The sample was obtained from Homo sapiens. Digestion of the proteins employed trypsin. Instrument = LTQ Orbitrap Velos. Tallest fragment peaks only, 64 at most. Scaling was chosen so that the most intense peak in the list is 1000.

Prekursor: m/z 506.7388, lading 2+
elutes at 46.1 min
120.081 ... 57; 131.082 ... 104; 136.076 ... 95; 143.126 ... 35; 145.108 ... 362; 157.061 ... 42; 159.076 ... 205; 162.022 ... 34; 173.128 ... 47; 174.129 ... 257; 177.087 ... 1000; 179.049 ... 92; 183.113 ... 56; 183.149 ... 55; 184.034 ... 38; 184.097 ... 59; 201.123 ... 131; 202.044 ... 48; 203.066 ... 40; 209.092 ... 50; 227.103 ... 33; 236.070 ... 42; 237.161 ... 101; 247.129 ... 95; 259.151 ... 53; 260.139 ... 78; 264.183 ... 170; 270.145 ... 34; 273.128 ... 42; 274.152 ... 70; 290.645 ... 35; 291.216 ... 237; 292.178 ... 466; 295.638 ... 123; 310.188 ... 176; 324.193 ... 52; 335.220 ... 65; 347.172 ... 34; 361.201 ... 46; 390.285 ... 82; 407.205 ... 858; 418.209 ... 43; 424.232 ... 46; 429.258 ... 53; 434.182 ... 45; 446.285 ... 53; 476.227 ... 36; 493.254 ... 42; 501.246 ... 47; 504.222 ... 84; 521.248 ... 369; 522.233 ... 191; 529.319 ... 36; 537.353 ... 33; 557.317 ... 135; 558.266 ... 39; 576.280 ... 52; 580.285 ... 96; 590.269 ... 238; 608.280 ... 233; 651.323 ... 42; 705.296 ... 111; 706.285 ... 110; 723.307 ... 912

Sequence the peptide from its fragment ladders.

Neutral mass 1011.463 Da (precursor m/z 506.7388, 2+).

b ions read from the N-terminal end; the starting point is a proton (1.007):
b1 292.178: +291.171 = F with the terminal +144.10
b2 407.205: +115.027 = D
b3 521.248: +114.043 = N
b4 608.280: +87.032 = S
b5 723.307: +115.027 = D
MH+ minus water minus the last b ion: 271.15 = unidentified residues

These singly charged ions give only part of the sequence: [iTRAQ4plex]-FDNSD[271.15 Da].

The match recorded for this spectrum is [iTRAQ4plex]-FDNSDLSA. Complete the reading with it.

LSA weighs 271.153, for the gap of 271.15.
Total: 1011.463 Da calculated, 1011.463 Da from the precursor.

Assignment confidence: confident
Fragment annotation:
y2: 177.09
b5: 723.31
b2: 407.21
b1: 292.18
b3: 521.25
b4-H2O: 590.27
b4: 608.28
y2-H2O: 159.08
a1: 264.18
int(LS): 201.12
b5-H2O: 705.30
b5-NH3: 706.29
a4: 580.29
b3-NH3: 504.22
F immonium: 120.08
int(LS-H2O): 183.11
int(LS-CO): 173.13
a3: 493.25
int(SD): 203.07